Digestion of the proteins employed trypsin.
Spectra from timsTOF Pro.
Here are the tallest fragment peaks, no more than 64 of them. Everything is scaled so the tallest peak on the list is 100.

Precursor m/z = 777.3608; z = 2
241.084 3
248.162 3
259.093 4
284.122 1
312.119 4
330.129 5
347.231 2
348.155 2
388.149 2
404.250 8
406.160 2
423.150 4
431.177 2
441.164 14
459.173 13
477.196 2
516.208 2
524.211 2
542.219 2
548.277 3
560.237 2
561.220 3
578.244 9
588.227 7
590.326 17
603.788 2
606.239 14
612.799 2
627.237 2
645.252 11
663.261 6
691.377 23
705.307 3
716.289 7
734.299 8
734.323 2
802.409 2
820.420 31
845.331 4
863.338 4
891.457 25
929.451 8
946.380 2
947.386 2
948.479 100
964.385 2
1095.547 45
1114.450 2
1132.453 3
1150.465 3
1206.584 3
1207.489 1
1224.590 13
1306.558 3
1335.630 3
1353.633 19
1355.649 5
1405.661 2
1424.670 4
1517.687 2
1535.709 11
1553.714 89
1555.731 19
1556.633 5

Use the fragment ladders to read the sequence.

The precursor is at m/z 777.3608, its charge is 2+, and its neutral mass is 1552.707 Da.

With water plus a proton (19.018) as the starting point, the y ladder from the C-terminus reads:
y2 248.162: +229.144 = tentatively K + T, order unknown
y3 347.231: +99.069 = V
y4 404.250: +57.019 = G
y5 590.326: +186.076 = W
y6 691.377: +101.051 = T
y7 820.420: +129.043 = E
y8 891.457: +71.037 = A
y9 948.479: +57.022 = G
y10 1095.547: +147.068 = F
y11 1224.590: +129.043 = E
y12 1353.633: +129.043 = E
y13 1424.670: +71.037 = A
Step from the last y ion to MH+: 129.04 = E

Reading from the N-terminal end, the b series starts at a proton (1.007):
b ion 330.129: +329.122 = unidentified residues
b ion 459.173: +129.044 = E
b ion 606.239: +147.066 = F
b ion 663.261: +57.022 = G
b ion 734.299: +71.038 = A
b ion 863.338: +129.039 = E
b ion 964.385: +101.047 = T
b ion 1150.465: +186.080 = W
b ion 1207.489: +57.024 = G
b ion 1306.558: +99.069 = V
Last b ion to whole peptide (MH+, less water): 229.15 = tentatively K + T, order unknown

What the steps support is EAEEFGAETWGV<229.144>; they leave the rest open.

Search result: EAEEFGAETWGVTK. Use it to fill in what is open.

229.144 = TK (calculated 229.143)
Calculated mass 1552.705 Da; observed 1552.707 Da.

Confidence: 0.99
Ion assignments: {"internal EE-H2O": 241.084, "y2": 248.162, "internal EE": 259.093, "b3-H2O": 312.119, "b3": 330.129, "y3": 347.231, "internal EEF-H2O": 388.149, "y4": 404.250, "internal EEF": 406.160, "a4": 431.177, "b4-H2O": 441.164, "b4": 459.173, "internal AEEF": 477.196, "y10^2+": 548.277, "a5": 578.244, "b5-H2O": 588.227, "y5": 590.326, "y11-H2O^2+": 603.788, "b5": 606.239, "y11^2+": 612.799, "b6-H2O": 645.252, "b6": 663.261, "y6": 691.377, "b7-H2O": 716.289, "b7": 734.299, "y7-H2O": 802.409, "y7": 820.420, "b8-H2O": 845.331, "b8": 863.338, "y8": 891.457, "b9-H2O": 946.380, "y9": 948.479, "b9": 964.385, "y10": 1095.547, "b10-H2O": 1132.453, "b10": 1150.465, "y11-H2O": 1206.584, "b11": 1207.489, "y11": 1224.590, "b12": 1306.558, "y12-H2O": 1335.630, "y12": 1353.633, "y13": 1424.670, "prec": 1553.714}